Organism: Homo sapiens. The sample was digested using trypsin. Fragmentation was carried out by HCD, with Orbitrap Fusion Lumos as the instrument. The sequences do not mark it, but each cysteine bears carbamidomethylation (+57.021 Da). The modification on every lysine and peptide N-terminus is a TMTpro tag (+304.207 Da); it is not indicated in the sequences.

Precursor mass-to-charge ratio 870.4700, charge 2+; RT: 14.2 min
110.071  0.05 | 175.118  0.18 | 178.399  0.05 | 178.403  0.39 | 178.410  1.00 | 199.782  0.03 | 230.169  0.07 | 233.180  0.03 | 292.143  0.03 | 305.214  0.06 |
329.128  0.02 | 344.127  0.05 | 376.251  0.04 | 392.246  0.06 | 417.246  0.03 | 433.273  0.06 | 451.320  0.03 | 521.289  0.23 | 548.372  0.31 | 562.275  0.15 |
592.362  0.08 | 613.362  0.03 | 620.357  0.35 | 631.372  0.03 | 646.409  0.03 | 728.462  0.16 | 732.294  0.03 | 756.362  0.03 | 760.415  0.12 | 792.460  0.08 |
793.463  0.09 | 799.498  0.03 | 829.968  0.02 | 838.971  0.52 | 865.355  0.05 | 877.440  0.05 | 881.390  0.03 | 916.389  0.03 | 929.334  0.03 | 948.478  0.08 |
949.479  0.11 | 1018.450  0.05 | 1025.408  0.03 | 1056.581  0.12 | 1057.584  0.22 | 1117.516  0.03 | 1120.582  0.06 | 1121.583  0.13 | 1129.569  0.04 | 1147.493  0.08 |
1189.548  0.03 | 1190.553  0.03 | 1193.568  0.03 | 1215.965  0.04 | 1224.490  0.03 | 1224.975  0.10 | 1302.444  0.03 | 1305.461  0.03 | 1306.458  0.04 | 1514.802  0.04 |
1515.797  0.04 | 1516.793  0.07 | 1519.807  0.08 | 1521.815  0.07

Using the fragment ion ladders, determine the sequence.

Precursor m/z 870.4700 at 2+ works out to 1738.925 Da neutral mass.

Starting from water plus a proton (19.018), the y series reads from the C-terminus:
y1 451.320: +432.302 = K(+304.21)
y2 548.372: +97.052 = P
y4 792.460: +244.088 = perhaps D + E, or M(+15.99) + P (order unknown)
y 1120.582: +328.122 = a gap (residues unknown)
How far from the last y ion to MH+? 619.35 = a gap (residues unknown)

b series, N-terminal residue first, counted from a proton (1.007):
b1 392.246: +391.239 = S with the terminal +304.21
b2 521.289: +129.043 = E
b3 620.357: +99.068 = V
b5 877.440: +257.083 = perhaps C(+57.02) + P, or E + Q (order unknown)
b6 948.478: +71.038 = A

Reading, N- to C-terminus: SEV(257.083 Da)A(244.088 Da)PK (unresolved stretches are given as masses).

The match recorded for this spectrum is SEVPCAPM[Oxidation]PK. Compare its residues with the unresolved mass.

- PC[Carbamidomethyl]: calculated 257.083, observed 257.083
- PM[Oxidation]: calculated 244.088, observed 244.088
Whole peptide: calculated 1738.924 Da, measured 1738.925.

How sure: firm
Fragment matches:
- cleaved tag, 305.214
- internal PCA, 329.128
- b1, 392.246
- y1, 451.320
- b2, 521.289
- y2, 548.372
- a3, 592.362
- b3, 620.357
- y4-CH4SO, 728.462
- y4, 792.460
- y5-CH4SO, 799.498
- b5, 877.440
- b6, 948.478
- y7-CH4SO, 1056.581
- y7, 1120.582